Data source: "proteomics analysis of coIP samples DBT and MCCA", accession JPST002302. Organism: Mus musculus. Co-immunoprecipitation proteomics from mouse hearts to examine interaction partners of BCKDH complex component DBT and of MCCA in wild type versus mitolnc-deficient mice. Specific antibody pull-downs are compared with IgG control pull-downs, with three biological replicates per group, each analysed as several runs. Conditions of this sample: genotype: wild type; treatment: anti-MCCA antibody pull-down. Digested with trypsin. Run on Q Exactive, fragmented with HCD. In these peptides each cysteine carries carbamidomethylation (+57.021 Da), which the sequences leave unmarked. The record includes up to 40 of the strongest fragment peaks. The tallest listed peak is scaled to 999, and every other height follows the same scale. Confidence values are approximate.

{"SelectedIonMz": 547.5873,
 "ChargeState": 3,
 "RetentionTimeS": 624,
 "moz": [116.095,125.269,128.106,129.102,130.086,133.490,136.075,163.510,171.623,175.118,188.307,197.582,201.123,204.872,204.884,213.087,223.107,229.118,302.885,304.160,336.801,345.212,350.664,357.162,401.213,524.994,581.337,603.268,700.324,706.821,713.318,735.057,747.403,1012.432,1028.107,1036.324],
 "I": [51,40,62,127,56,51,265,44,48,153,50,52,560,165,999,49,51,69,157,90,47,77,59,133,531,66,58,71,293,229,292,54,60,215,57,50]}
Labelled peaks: y(1) +R = 175.118; y(2) +E = 304.160; y(3) +P = 401.213; y(5) +SD = 603.268; y(6) +P = 700.324; y(6) 2+ = 350.664; y(12) 2+ = 706.821; b(2) +DL = 229.118; a(2) = 201.123; int(PNRTED) = 713.318
Possible peptides:
  DLPNRTEDPSDPER (prob. 0.90)
Modified residues: none | Elemental formula: C66H105N21O28 | Calculated mass: 1639.7438 Da | Intensity explained: 43% | Backbone bonds with an ion: 6 of 13 | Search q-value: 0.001 | Protein's organism: Mus musculus | Residues whose order the peaks leave open: D1-L2, P3-D8, S10-D11